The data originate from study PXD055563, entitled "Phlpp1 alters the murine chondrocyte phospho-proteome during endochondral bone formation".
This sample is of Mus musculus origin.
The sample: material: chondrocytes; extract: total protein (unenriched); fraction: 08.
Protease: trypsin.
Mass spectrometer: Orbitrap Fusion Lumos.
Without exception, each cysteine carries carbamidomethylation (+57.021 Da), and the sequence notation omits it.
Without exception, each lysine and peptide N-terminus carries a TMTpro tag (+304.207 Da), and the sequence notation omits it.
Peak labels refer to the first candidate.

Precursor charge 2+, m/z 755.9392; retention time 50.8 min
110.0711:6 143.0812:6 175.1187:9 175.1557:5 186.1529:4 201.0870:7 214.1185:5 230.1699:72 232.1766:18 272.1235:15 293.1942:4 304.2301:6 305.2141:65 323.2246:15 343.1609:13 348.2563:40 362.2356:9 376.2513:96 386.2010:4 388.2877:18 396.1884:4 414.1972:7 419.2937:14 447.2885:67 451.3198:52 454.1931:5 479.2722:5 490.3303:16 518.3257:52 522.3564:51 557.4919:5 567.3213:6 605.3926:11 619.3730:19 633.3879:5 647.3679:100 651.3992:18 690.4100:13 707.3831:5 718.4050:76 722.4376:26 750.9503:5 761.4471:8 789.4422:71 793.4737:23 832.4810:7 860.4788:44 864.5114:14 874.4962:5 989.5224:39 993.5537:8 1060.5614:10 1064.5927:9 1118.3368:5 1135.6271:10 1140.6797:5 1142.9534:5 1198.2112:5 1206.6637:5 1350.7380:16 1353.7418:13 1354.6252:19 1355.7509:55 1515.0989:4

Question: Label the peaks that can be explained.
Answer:
| m/z | ion |
|---|---|
| 451.3198 | y1 |
| 522.3564 | y2 |
| 651.3992 | y3 |
| 722.4376 | y4 |
| 793.4737 | y5 |
| 864.5114 | y6 |
| 993.5537 | y7 |
| 1064.5927 | y8 |
| 1135.6271 | y9 |
| 376.2513 | b1 |
| 447.2885 | b2 |
| 518.3257 | b3 |
| 647.3679 | b4 |
| 718.4050 | b5 |
| 789.4422 | b6 |
| 860.4788 | b7 |
| 989.5224 | b8 |
| 1060.5614 | b9 |
| 633.3879 | y3-H2O |
| 348.2563 | a1 |
| 419.2937 | a2 |
| 490.3303 | a3 |
| 619.3730 | a4 |
| 690.4100 | a5 |
| 761.4471 | a6 |
| 832.4810 | a7 |
| 143.0812 | internal-AA |
| 201.0870 | internal-AE |
| 214.1185 | internal-AAA |
| 272.1235 | internal-AAE |
| 343.1609 | internal-AAEA |
| 305.2141 | tag ion |

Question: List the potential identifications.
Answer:
1. AAAEAAAEAK [99%]

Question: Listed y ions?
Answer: y1, y2, y3, y4, y5, y6, y7, y8 and y9.

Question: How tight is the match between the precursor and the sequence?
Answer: Error in ppm: -0.6 (calculated m/z 755.9397).